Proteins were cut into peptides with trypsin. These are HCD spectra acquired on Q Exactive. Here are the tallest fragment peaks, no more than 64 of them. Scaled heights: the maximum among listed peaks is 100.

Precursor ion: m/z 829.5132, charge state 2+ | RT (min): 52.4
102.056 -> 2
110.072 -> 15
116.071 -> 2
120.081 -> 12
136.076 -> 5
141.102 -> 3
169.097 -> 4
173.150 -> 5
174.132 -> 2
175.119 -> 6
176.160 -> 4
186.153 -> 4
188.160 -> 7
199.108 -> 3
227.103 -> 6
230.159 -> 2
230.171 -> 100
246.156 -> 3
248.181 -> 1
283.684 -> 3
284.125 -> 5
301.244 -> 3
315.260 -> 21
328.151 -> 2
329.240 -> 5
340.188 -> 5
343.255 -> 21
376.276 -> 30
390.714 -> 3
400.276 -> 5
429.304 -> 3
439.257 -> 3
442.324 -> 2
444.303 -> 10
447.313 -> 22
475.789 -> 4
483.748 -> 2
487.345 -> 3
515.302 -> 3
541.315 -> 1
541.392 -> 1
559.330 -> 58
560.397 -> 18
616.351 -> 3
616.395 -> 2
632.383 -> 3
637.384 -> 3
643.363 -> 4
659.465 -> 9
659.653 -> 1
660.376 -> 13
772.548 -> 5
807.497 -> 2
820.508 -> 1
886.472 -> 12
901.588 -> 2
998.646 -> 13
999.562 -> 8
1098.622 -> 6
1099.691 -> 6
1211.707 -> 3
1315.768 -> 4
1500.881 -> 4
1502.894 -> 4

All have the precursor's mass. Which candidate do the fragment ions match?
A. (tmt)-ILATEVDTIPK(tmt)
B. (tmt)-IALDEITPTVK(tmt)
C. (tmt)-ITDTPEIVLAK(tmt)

Which one? C, (tmt)-ITDTPEIVLAK(tmt).

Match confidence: 0.99
Explained peaks:
102.056: immonium E
199.108: internal TP
227.103: internal PE
230.171: tag ion
315.260: a1
328.151: internal TPE
340.188: internal PEI
343.255: b1
376.276: y1
429.304: y2-H2O
439.257: internal PEIV
444.303: b2
447.313: y2
541.315: b3-H2O
559.330: b3
560.397: y3
632.383: a4
659.465: y4
660.376: b4
772.548: y5
820.508: precursor-H2O 2+
886.472: b6
901.588: y6
998.646: y7
999.562: b7
1098.622: b8
1099.691: y8
1211.707: b9
1315.768: y10